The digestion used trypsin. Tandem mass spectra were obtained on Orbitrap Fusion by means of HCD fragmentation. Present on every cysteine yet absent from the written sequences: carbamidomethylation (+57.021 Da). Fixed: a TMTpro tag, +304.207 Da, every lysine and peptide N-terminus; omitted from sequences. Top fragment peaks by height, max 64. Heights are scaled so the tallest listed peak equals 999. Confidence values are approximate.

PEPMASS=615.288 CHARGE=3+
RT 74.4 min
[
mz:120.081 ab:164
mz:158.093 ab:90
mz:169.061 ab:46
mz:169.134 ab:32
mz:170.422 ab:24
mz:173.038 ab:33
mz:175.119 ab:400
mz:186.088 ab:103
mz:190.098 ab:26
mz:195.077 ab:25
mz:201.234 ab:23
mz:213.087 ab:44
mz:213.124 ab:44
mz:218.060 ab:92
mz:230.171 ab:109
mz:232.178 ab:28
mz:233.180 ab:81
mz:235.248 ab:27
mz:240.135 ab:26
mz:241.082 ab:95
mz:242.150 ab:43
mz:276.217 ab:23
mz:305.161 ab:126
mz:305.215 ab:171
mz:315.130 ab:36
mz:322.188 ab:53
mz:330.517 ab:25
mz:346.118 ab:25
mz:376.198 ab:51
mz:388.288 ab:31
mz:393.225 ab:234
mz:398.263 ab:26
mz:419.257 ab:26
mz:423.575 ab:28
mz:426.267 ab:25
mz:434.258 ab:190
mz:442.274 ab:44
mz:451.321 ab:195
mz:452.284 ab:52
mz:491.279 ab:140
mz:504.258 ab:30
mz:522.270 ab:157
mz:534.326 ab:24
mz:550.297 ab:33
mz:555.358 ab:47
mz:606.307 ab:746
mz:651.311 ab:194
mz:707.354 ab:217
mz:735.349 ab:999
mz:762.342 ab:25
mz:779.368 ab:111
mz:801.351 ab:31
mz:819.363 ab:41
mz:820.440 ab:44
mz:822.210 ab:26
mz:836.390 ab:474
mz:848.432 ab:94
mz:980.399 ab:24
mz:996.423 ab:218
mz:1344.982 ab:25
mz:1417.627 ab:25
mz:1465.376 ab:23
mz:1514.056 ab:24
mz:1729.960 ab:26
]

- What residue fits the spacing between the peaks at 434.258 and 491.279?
  The spacing comes out at 57.021. That corresponds to glycine (G), residue mass 57.021.

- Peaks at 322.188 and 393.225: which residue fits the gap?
  It works out to 71.037, which fits alanine (A) (residue mass 71.037).

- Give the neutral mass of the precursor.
  Neutral mass: 1842.842 Da; formula: (m/z − 1.00728) × 3.

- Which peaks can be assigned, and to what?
  175.119 y1, 322.188 y2, 393.225 y3, 522.270 y4, 651.311 y5, 779.368 y6, 836.390 y7, 996.423 y8, 434.258 b1, 491.279 b2, 606.307 b3, 735.349 b4, 848.432 b5, 158.093 y1-NH3, 305.161 y2-NH3, 376.198 y3-NH3, 504.258 y4-H2O, 762.342 y6-NH3, 819.363 y7-NH3, 707.354 a4, 820.440 a5, 186.088 internal-GQ, 218.060 internal-CG, 315.130 internal-GQE, 346.118 internal-CGQ, 120.081 imm F, 305.215 cleaved tag

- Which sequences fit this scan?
  EGDELCGQEEAFR (confidence 0.99)

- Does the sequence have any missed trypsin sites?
  None were missed.

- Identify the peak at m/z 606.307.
  m/z 606.307 is b3: the first 3 residues (EGD), charge 1+.

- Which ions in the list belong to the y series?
  y1, y2, y3, y4, y5, y6, y7 and y8.

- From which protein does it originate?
  Nitric oxide synthase 1 (Nos1, P29476), residues 916 to 928 (not unique: other genes encoding it, 1).